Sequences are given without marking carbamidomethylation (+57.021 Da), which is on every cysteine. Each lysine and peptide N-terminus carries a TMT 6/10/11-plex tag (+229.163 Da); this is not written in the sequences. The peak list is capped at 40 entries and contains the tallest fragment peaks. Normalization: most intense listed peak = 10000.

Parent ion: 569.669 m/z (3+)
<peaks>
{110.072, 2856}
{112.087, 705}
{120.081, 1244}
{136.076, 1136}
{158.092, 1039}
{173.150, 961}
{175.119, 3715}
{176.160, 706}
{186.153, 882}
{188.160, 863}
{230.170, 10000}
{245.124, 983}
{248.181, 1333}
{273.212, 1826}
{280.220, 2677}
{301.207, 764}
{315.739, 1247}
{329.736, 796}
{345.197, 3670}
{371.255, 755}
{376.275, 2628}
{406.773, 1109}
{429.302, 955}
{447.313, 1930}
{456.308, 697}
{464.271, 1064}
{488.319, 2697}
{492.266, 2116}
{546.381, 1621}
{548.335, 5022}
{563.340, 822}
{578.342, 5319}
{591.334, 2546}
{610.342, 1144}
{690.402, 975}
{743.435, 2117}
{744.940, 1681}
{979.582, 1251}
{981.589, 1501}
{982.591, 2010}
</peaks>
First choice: KAM[+15.9949]AVEDIISR (strong)
Elemental formula: C68[13C]8H133N17[15N]2O22S
Explained intensity: 34%
Bond coverage: 3 of 10
Protein: Complement component C8 alpha chain (C8A, P07357)
Location: 412-422
Precursor neutral mass: 1705.985 Da
Residues whose order the peaks leave open: K1-A2, M3-D7, I8-S10
Annotation:
immonium R-NH3 112.087
y1-NH3 158.092
y1 175.119
cleaved tag 230.170
y2-NH3 245.124
b2^2 329.736
y4 488.319
precursor-CH4SO^3 548.335
b7^2 610.342

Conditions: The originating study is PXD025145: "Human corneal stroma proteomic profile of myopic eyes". This sample is of Homo sapiens origin. Sample details: run type: fraction series; material: corneal stroma tissue (surgical lenticule); clinical group: myopia; tmt channels: low myopia (3 pools) and high myopia (3 pools); fraction: fraction 8. Digestion of the proteins employed trypsin. The instrument was Q Exactive, and the fragmentation method was HCD.